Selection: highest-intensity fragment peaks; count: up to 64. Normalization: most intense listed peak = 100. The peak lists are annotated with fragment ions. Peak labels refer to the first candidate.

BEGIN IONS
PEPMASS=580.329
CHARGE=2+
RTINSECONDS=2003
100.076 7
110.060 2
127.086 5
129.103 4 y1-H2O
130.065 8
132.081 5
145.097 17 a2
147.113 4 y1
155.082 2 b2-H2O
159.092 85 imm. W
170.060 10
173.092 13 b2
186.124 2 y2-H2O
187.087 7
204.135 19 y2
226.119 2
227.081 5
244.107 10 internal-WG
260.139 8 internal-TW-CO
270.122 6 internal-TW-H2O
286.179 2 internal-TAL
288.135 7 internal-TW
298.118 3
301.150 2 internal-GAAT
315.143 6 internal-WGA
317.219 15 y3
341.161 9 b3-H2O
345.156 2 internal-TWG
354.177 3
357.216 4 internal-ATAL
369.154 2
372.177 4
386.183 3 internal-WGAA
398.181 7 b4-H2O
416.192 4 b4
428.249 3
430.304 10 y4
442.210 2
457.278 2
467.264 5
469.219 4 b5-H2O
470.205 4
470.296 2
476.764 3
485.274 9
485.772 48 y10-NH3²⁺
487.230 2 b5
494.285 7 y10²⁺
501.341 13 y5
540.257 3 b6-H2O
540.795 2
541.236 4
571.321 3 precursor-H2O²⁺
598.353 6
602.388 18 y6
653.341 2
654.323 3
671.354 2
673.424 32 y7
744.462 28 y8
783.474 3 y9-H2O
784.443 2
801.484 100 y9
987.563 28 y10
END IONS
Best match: ATWGAATALLGK, 0.99
Modifications: none; Elemental formula: C53H86N14O15; Monoisotopic mass: 1158.6397 Da; Backbone bonds with an ion: 10 of 11; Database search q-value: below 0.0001; Species: Cellulophaga lytica; Measured neutral mass: 1158.643 Da

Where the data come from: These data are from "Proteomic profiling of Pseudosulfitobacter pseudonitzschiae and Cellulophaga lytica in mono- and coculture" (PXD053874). Organisms in this study: Cellulophaga lytica and Pseudosulfitobacter pseudonitzschiae. Digestion protease: trypsin. The instrument was Orbitrap Exploris 480, and the fragmentation method was HCD.